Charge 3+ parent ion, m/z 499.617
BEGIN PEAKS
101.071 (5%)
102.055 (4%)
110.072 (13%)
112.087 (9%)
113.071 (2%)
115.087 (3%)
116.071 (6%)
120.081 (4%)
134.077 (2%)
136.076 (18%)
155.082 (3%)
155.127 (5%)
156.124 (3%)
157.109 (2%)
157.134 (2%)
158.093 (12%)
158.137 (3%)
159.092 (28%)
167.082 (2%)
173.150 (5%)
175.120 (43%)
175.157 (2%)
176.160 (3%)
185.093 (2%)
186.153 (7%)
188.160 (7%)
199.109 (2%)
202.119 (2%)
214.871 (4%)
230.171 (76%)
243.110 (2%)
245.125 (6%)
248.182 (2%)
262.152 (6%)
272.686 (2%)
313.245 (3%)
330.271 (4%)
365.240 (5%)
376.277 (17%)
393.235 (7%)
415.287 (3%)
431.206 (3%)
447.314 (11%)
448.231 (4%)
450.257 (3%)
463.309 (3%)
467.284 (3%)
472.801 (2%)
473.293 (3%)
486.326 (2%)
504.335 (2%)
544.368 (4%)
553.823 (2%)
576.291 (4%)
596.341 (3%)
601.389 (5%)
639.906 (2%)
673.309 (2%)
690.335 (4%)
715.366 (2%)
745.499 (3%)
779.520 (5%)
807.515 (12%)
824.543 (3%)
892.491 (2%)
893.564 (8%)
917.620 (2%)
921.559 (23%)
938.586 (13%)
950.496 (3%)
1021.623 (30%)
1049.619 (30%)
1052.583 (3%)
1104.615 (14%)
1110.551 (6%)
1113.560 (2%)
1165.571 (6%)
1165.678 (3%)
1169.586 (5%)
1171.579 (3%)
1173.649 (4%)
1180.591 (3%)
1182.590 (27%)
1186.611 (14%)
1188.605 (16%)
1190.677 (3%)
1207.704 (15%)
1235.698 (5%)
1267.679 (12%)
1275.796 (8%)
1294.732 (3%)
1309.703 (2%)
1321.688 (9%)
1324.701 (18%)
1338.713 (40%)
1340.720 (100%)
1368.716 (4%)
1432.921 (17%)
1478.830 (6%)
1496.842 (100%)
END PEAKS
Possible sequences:
1) (+229.16)-YGK(+229.16)NQWSR, probability 99%
Calculated monoisotopic mass: 1495.8301 Da
Bonds covered: 7 of 7
From protein: Cell division cycle 5-like protein (CDC5L, Q99459)
Location: 26-33
Organism: Homo sapiens
Stretches of unproven order: none
Explained peaks: 175.12 [y1], 262.15 [y2], 448.23 [y3], 576.29 [y4], 690.34 [y5], 1104.62 [y7], 393.24 [b1], 450.26 [b2], 807.52 [b3], 921.56 [b4], 1049.62 [b5], 1235.70 [b6], 157.11 [y1-H2O], 158.09 [y1-NH3], 245.13 [y2-NH3], 431.21 [y3-NH3], 673.31 [y5-NH3], 365.24 [a1], 779.52 [a3], 893.56 [a4], 1021.62 [a5], 1207.70 [a6], 1496.84 [prec], 101.07 [imm(Q)], 112.09 [imm(R-NH3)], 136.08 [imm(Y)], 159.09 [imm(W)], 230.17 [whole tag]

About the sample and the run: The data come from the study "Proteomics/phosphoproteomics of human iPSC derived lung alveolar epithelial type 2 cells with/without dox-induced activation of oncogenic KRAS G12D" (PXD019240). Origin (species): Homo sapiens. Experimental condition: strain: iPSC line with NKX2-1 GFP and SFTPC tdTomato reporters; material: iPSC-derived alveolar epithelial type 2 cells; genotype: doxycycline-inducible KRAS G12D in AAVS1; extract: whole proteome; tmt mix: doxycycline vs vehicle. The digest was prepared with trypsin. Tandem mass spectra were obtained on Q Exactive HF-X. Charge deconvolution was applied to those fragments whose charge was readable.